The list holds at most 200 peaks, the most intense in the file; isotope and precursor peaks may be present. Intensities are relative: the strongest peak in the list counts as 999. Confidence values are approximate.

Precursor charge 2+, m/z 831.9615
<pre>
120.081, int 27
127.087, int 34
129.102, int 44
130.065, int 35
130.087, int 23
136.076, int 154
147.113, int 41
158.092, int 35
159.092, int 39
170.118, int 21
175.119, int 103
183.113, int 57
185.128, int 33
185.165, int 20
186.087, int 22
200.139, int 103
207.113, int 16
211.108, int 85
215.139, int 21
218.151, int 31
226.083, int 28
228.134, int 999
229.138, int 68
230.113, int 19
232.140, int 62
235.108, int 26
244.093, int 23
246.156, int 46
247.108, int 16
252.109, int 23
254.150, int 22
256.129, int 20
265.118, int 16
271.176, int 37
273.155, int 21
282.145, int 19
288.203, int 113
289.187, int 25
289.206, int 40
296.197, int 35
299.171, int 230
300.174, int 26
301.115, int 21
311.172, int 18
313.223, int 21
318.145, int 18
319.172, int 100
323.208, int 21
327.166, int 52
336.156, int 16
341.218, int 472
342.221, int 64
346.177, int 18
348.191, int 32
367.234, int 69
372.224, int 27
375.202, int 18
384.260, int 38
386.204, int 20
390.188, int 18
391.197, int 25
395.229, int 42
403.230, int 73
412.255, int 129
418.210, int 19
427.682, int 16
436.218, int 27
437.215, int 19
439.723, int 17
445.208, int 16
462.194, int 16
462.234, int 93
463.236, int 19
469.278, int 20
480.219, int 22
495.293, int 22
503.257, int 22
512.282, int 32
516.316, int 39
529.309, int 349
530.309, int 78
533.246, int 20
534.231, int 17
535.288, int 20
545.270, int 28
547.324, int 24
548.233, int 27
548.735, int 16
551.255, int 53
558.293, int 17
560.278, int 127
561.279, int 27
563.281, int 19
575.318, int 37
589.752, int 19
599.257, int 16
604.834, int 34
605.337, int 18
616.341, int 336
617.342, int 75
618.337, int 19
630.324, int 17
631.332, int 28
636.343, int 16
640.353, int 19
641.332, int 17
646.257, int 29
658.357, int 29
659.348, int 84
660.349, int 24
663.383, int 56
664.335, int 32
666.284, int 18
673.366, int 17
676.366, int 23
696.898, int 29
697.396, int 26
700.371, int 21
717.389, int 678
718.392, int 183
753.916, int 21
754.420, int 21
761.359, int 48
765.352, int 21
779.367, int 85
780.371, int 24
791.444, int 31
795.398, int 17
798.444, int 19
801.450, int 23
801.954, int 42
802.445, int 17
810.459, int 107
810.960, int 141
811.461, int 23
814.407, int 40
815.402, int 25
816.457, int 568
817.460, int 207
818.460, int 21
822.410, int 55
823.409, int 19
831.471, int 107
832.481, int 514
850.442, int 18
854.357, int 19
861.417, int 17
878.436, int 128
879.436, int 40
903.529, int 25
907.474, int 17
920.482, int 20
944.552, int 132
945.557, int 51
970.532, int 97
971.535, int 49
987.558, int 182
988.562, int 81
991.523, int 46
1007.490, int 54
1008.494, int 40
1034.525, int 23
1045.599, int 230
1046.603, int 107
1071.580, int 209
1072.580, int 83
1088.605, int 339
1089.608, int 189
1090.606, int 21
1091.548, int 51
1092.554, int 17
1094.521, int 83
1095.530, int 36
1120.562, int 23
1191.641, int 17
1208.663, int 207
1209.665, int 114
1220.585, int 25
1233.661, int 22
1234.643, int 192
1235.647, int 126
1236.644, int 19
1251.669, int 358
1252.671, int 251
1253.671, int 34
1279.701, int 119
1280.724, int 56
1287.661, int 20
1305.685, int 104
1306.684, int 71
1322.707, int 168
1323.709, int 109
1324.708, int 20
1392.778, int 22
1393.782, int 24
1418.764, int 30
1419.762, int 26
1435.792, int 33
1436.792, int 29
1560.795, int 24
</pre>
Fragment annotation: imm. Y = 136.076, y1-NH3 = 158.092, y1 = 175.119, LA internal = 185.128, a2 = 200.139, AY-CO internal = 207.113, b2-NH3 = 211.108, b2 = 228.134, b2+i = 229.138, y2 = 232.140, AY internal = 235.108, YT-H2O internal = 247.108, YT internal = 265.118, K[+43.0058]V internal = 271.176, TK[+43.0058] internal = 273.155, NLA internal = 299.171, NLA internal+i = 300.174, a3 = 313.223, AYT-H2O internal = 318.145, y3 = 319.172, b3-H2O = 323.208, AYT internal = 336.156, b3 = 341.218, b3+i = 342.221, LAY internal = 348.191, TK[+43.0058]V internal = 372.224, a4 = 384.260, b4-NH3 = 395.229, b4 = 412.255, YTK[+43.0058]-H2O internal = 418.210, YTK[+43.0058] internal = 436.218, NLAY internal = 462.234, NLAY internal+i = 463.236, y5-NH3 = 512.282, y5 = 529.309, y5+i = 530.309, YTK[+43.0058]V internal = 535.288, a5 = 547.324, b5-NH3 = 558.293, b5 = 575.318, y6 = 616.341, y6+i = 617.342, b6-H2O = 658.357, b6 = 676.366, y7 = 717.389, y7+i = 718.392, y8-H2O = 798.444, y8 = 816.457, y8+i = 817.460, y8+2i = 818.460, y9-NH3 = 970.532, y9-NH3+i = 971.535, y9 = 987.558, y9+i = 988.562, y10-NH3 = 1071.580, y10-NH3+i = 1072.580, y10 = 1088.605, y10+i = 1089.608, y10+2i = 1090.606, y11-H2O = 1233.661, y11-NH3 = 1234.643, y11-NH3+i = 1235.647, y11-NH3+2i = 1236.644, y11 = 1251.669, y11+i = 1252.671, y11+2i = 1253.671, y12-NH3 = 1305.685, y12-NH3+i = 1306.684, y12 = 1322.707, y12+i = 1323.709, y12+2i = 1324.708, y13-NH3 = 1418.764, y13-NH3+i = 1419.762, y13 = 1435.792, y13+i = 1436.792
Top hit: INLAYTK[+43.0058]VTSPISGR
Posterior probability: 90%
Molecular formula: C73H123N21O23
Error: -1.0 ppm
Explained intensity: 62%
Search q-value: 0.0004
Order taken from the database: I1-N2, P11-I12

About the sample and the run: For digestion, trypsin was used. Peptides were fragmented with HCD and the spectra were recorded on Q Exactive HF.